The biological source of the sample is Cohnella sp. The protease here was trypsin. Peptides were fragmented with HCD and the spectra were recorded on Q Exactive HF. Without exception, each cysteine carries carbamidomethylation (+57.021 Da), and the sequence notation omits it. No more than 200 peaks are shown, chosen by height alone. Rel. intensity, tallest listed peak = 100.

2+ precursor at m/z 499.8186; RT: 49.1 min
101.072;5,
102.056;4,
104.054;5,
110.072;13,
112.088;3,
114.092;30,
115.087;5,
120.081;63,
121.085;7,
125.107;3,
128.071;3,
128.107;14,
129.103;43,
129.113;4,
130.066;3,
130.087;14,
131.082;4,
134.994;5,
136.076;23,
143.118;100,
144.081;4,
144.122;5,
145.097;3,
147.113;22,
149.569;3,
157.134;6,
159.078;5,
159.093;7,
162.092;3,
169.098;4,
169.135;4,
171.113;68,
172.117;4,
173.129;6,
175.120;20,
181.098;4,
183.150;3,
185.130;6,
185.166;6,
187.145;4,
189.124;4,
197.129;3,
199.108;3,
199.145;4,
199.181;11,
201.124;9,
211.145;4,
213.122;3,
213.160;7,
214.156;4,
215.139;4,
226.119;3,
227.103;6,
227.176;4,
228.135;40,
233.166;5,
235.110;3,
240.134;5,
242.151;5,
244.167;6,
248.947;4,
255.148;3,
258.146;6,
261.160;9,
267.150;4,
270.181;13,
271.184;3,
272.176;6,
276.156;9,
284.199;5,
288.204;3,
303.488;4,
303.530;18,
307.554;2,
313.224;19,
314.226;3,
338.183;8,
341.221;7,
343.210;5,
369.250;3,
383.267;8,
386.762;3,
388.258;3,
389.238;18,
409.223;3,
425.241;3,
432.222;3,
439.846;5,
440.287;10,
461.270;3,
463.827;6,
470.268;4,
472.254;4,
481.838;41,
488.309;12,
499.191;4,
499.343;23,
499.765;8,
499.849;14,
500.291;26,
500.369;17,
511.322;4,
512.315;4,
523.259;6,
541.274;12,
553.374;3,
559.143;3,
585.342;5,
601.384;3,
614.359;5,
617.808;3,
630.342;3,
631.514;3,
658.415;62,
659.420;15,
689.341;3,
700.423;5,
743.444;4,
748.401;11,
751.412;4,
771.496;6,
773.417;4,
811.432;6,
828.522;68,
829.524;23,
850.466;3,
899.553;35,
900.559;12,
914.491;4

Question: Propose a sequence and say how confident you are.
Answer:
1. VAGIGIVLEK (0.98)

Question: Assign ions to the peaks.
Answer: [(143.118, "a2+"), (828.522, "y8+"), (171.113, "b2+"), (658.415, "y6+"), (129.103, "y1-H2O+"), (228.135, "b3+"), (899.553, "y9+"), (829.524, "y8+ M+1"), (147.113, "y1+"), (313.224, "a4+"), (389.238, "y3+"), (659.420, "y6+ M+1"), (130.087, "y1-NH3+"), (270.181, "internal GIV"), (488.309, "y4+"), (900.559, "y9+ M+1"), (276.156, "y2+"), (383.267, "internal IGIV"), (341.221, "b4+"), (213.160, "internal IV"), (771.496, "y7+"), (185.166, "internal IV-CO"), (258.146, "y2-H2O+"), (144.122, "a2+ M+1"), (242.151, "internal AGI"), (284.199, "internal IGI"), (172.117, "b2+ M+1"), (511.322, "b6+"), (102.056, "Imm-E"), (271.184, "internal GIV M+1"), (314.226, "a4+ M+1")]

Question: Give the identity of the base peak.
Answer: m/z 143.118, ion a2+, the first 2 residues (VA), charge 1+, minus CO.

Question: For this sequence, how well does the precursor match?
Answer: +5.5 ppm, based on a calculated m/z of 499.8159.

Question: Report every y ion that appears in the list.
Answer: y1, y2, y3, y4, y6, y7, y8 and y9.